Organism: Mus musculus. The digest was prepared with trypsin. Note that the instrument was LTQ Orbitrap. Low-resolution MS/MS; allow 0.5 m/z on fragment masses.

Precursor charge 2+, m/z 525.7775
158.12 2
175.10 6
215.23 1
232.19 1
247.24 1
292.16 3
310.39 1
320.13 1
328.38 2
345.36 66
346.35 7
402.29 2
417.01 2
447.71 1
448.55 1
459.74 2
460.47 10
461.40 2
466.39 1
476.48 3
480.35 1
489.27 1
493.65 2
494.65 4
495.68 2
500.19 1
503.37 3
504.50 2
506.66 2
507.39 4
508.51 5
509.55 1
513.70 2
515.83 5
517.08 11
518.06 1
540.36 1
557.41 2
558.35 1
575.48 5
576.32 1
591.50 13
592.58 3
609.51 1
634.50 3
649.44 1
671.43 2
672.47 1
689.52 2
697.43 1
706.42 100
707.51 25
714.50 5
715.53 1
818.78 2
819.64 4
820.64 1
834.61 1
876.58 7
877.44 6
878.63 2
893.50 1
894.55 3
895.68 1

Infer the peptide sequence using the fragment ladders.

Taking the precursor at m/z 525.7775 with its charge of 2+, we get a neutral mass of 1049.540 Da.

Beginning at water plus a proton (19.018), read the y ions from the C-terminus:
y1 175.10: +156.08 = R
y3 345.36: +170.26 = possibly A + V, or G + L/I
y4 460.47: +115.11 = D
y5 575.48: +115.01 = D
y7 894.55: +319.07 = possibly R + Y
From the final y ion to the whole peptide (MH+): 156.00 = V with the terminal +57.02

The b ions, taken from the N-terminus, build up from a proton (1.007):
b? 476.48: +475.47 = a stretch that the mass alone does not identify
b? 591.50: +115.02 = D
b? 706.42: +114.92 = D
b? 819.64: +113.22 = L/I
Gap between the last b ion and the whole peptide (MH+, less water): 212.90 = possibly G + R, or N + V

b 819.64 plus y 175.10 differs from the neutral mass plus two protons by 56.82 = G

These singly charged ions give only part of the sequence: [Carbamidomethyl]-V{319.07}DDLGR. L = Leu or Ile.

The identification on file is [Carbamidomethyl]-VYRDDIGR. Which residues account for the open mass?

319.07 = YR (calculated 319.164)
Its calculated mass is 1049.525 Da, and the precursor gives 1049.540.

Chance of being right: 0.90
Ion assignments:
mz,ion
175.10,y1
292.16,a2
328.38,y3-NH3
345.36,y3
460.47,y4
461.40,y4 M+1
476.48,b3
517.08,p-H2O++
575.48,y5
576.32,y5 M+1
591.50,b4
592.58,b4 M+1
706.42,b5
707.51,b5 M+1
714.50,y6-NH3
715.53,y6-NH3 M+1
819.64,b6
820.64,b6 M+1
894.55,y7
895.68,y7 M+1